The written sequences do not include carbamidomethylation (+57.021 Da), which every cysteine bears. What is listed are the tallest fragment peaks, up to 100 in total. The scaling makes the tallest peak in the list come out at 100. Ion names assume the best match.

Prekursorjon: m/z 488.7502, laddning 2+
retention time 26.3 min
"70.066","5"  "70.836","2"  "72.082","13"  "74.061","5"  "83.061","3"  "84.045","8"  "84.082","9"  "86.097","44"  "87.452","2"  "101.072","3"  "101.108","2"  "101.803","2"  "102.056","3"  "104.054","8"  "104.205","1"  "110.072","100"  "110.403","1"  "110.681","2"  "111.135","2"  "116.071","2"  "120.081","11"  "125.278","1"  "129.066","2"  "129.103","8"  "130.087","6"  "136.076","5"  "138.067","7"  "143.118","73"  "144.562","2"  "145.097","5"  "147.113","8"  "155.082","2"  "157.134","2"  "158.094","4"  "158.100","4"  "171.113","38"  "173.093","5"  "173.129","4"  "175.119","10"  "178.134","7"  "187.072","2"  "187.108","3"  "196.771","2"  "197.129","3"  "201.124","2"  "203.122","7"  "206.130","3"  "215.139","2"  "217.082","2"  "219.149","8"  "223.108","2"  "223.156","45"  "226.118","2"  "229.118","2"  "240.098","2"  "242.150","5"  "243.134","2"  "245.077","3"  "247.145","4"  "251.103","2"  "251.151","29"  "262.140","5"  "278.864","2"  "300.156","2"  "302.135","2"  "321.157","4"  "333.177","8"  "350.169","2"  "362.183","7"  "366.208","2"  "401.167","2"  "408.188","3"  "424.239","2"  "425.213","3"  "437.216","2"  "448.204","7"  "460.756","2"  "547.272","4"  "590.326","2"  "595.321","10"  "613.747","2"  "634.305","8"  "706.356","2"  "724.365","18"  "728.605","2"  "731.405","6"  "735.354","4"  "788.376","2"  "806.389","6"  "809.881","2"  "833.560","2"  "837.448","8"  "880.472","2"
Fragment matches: 72.08 -> imm. V; 74.06 -> imm. T; 84.08 -> imm. K-NH3; 86.10 -> imm. L/I; 101.11 -> imm. K; 129.10 -> y_1-H2O; 130.09 -> y_1-NH3; 143.12 -> a_2; 147.11 -> y_1; 171.11 -> b_2; 242.15 -> b_3; 262.14 -> y_2; 302.14 -> internal SVD; 333.18 -> y_3; 401.17 -> internal VDAD; 448.20 -> y_4; 547.27 -> y_5; 634.31 -> y_6; 735.35 -> y_7; 788.38 -> y_8-H2O; 806.39 -> y_8
Assignment: GLATSVDADK
Assignment confidence: 99%
Modifications: none
Elemental formula: C40H69N11O17
Calculated monoisotopic mass: 975.4873 Da
Precursor error: -1.5 ppm
Matched intensity: 38%
Bond coverage: 8 of 9
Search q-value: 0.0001
Measured neutral mass: 975.486 Da

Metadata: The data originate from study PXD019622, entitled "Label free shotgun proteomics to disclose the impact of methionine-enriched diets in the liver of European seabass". The sample derives from Dicentrarchus labrax. Digestion enzyme: trypsin. Instrument: Q Exactive.